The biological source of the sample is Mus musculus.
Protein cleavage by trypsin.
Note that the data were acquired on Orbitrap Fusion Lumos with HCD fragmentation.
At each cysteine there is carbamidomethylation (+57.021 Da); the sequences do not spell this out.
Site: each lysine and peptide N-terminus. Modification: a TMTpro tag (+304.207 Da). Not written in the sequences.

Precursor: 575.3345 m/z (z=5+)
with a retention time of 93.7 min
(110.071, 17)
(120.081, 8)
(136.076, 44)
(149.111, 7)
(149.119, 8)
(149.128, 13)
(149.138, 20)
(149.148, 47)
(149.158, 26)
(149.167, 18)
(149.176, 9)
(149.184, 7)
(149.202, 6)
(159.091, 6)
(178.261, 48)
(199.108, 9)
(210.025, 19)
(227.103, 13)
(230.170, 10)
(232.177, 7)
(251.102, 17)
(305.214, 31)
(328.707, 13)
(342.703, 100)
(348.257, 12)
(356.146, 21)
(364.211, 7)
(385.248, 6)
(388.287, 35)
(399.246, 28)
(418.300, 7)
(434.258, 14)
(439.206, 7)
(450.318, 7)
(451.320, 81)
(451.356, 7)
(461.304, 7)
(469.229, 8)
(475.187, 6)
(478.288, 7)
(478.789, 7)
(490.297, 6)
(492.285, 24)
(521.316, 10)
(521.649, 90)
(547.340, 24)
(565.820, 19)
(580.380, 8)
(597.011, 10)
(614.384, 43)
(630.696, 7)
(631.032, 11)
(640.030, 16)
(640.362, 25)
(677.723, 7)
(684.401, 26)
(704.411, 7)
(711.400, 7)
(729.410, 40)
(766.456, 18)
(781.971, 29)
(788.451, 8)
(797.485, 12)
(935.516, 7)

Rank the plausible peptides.
EIHLWFKPEELIDYK
Assignment confidence: 99%

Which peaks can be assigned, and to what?
110.071 imm(H) | 120.081 imm(F) | 136.076 imm(Y) | 159.091 imm(W) | 199.108 int(PE-28) | 227.103 int(PE) | 305.214 cleaved tag | 342.703 b3^2 | 356.146 int(PEE) | 399.246 b4^2 | 434.258 b1 | 451.320 y1 | 469.229 int(PEEL) | 478.288 y5^2 | 478.789 y5^2 13C | 492.285 b5^2 | 521.649 b7^3 | 547.340 b2 | 565.820 b6^2 | 580.380 int(FK) | 597.011 b9^3 | 614.384 y2 | 630.696 y10^3 | 631.032 y10^3 13C | 640.030 b10^3 | 640.362 b10^3 13C | 677.723 b11^3 | 684.401 b3 | 711.400 y3-18 | 729.410 y3 | 766.456 int(WFK) | 781.971 b7^2 | 788.451 int(KPEE) | 797.485 b4

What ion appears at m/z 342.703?
The identity of the m/z 342.703 peak is b3^2: the first 3 residues (EIH), charge 2+.

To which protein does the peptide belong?
Nucleoside diphosphate kinase B (Nme2, Q01768), residues 129 to 143; it is shared, with other genes numbering 1.